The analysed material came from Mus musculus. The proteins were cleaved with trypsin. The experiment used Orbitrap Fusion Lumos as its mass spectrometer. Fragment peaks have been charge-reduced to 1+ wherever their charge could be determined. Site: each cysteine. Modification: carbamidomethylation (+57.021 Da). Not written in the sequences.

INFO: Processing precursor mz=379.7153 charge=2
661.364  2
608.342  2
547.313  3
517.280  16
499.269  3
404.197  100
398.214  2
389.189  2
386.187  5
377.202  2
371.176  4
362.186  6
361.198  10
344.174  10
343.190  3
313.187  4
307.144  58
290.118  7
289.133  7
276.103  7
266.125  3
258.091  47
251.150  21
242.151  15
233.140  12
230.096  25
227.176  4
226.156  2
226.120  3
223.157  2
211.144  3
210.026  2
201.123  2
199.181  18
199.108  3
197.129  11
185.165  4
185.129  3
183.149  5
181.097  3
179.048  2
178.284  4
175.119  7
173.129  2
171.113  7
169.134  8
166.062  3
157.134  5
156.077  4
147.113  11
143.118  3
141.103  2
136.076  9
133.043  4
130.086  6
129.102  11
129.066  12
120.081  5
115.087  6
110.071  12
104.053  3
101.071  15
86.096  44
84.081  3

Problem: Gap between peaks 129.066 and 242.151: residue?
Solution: Peak-to-peak difference 113.085; matches leucine or isoleucine (L/I), residue mass 113.084.

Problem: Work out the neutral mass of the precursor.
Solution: 757.416 Da, i.e. (m/z − 1.00728) × 2.

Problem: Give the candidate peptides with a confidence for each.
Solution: {"GALLPCK": "98%"}

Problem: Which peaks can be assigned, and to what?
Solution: y(1) 147.113; y(2) 307.144; y(3) 404.197; y(4) 517.280; b(2) 129.066; b(3) 242.151; y(1)-H2O 129.102; y(1)-NH3 130.086; y(2)-H2O 289.133; y(2)-NH3 290.118; y(3)-H2O 386.187; y(4)-H2O 499.269; a(2) 101.071; internal-AL-CO 157.134; internal-LP-CO 183.149; internal-AL 185.129; internal-LL-CO 199.181; internal-LP 211.144; internal-LL 227.176; internal-PC-CO 230.096; internal-PC 258.091; internal-LPC 371.176; imm K-NH3 84.081; imm L/I 86.096; imm C(cam) 133.043